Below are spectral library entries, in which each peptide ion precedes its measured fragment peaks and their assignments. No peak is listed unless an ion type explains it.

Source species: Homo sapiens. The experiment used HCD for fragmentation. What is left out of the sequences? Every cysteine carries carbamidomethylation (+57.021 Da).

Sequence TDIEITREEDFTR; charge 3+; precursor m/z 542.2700
189.087(0.125) (a2); 215.139(0.072) (int(IT)); 217.082(0.279) (b2); 243.133(0.039) (int(IE)); 423.235(0.239) (y3)
527.253(0.149) (y8^2); 538.266(0.031) (y4); 583.794(0.493) (y9^2); 639.311(0.075) (y10-H2O^2); 648.314(0.975) (y10^2)
704.856(1.000) (y11^2); 762.366(0.410) (y12^2); 796.344(0.030) (y6); 935.420(0.086) (y7-NH3)
Assignment confidence: confident